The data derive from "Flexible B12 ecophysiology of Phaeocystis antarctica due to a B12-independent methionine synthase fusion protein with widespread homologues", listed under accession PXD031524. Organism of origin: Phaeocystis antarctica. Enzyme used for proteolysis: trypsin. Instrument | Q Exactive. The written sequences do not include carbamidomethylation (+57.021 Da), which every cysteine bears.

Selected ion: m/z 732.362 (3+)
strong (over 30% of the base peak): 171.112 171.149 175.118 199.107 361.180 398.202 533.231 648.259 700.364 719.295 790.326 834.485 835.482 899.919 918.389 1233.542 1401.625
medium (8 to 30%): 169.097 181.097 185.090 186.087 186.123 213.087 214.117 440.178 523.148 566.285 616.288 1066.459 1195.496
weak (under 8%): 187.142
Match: VVPTPDGKPAPAFGAAADGDADR
Reliability: 90%
Runners-up: -
Modified residues: none
Share of listed intensity explained: 74%
Bonds covered: 10 of 22
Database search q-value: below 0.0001
Precursor neutral mass: 2194.064 Da
Peak labels:
1401.625	y15
533.231	y5
171.112	internal PT-CO
1233.542	y13
719.295	y7
175.118	y1
199.107	internal PT
899.919	y19^2
171.149	a2
648.259	y6
790.326	y8
918.389	y10
398.202	internal PDGK
361.180	y3
214.117	internal AAA
169.097	internal PA
186.123	internal GK
213.087	internal PD
181.097	y3^2
185.090	internal PD-CO